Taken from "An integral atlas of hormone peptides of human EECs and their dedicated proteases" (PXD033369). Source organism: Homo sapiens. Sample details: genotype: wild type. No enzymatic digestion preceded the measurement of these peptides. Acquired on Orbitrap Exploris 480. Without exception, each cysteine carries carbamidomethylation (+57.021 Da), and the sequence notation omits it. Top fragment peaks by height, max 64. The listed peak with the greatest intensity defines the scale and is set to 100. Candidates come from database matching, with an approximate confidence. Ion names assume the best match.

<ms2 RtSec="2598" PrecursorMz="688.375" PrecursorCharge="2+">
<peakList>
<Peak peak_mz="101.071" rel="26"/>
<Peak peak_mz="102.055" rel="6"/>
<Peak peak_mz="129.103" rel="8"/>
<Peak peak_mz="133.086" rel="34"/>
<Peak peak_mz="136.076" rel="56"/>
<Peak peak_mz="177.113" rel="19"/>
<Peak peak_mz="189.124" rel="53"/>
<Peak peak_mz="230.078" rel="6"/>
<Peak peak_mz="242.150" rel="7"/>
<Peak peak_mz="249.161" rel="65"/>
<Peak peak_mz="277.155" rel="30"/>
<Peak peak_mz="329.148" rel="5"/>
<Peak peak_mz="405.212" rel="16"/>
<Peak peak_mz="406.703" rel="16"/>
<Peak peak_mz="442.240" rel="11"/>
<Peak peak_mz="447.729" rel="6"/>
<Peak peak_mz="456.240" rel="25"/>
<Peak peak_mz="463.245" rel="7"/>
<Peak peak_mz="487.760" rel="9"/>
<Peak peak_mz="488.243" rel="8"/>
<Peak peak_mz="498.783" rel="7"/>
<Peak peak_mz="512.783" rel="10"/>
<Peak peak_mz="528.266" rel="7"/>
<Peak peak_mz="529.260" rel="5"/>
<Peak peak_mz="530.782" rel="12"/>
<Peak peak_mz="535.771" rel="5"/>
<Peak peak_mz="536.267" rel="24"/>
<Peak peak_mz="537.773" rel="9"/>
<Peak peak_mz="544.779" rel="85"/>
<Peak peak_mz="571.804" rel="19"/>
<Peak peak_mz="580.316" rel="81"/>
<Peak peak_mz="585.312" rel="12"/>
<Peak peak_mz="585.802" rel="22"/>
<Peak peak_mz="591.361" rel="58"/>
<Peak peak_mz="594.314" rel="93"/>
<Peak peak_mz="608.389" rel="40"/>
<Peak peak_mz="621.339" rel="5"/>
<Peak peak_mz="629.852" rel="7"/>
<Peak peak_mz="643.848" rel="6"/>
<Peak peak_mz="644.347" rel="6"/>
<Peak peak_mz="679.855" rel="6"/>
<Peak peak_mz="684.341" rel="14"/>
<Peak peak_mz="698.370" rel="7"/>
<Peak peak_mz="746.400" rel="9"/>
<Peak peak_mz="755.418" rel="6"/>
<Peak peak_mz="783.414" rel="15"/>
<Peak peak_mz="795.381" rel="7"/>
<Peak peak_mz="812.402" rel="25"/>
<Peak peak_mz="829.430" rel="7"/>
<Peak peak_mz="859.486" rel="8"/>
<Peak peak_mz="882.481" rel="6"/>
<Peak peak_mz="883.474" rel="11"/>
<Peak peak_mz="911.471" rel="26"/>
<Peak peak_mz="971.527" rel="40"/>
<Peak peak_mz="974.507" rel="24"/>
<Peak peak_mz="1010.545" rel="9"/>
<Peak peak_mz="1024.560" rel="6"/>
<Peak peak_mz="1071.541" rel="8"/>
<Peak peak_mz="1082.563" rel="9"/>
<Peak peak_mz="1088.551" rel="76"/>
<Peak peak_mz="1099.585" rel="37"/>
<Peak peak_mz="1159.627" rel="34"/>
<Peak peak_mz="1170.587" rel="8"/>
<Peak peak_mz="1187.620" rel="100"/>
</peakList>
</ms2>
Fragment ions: 189.124 [y2], 971.527 [y9], 1099.585 [y10], 277.155 [b2], 405.212 [b3], 746.400 [b6], 859.486 [b7], 974.507 [b8], 487.760 [b8 2+], 1088.551 [b9], 544.779 [b9 2+], 1187.620 [b10], 594.314 [b10 2+], 643.848 [b11 2+], 1082.563 [y10-NH3], 535.771 [b9-H2O 2+], 536.267 [b9-NH3 2+], 1170.587 [b10-NH3], 585.312 [b10-H2O 2+], 585.802 [b10-NH3 2+], 249.161 [a2], 1159.627 [a10], 679.855 [parent-NH3 2+], 230.078 [int. DN], 242.150 [int. LQ], 329.148 [int. DNV], 101.071 [immonium Q], 136.076 [immonium Y], 644.347 [b11 2+ isotope]
Leading candidate: YLQGQRLDNVVA
Assignment confidence: 99%
Modified residues: none | Formula: C60H98N18O19 | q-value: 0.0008 | Protein match: Neuroendocrine protein 7B2 (SCG5, P05408) | Location: 186-197 | Protein's organism: Homo sapiens | Observed mass: 1374.735 Da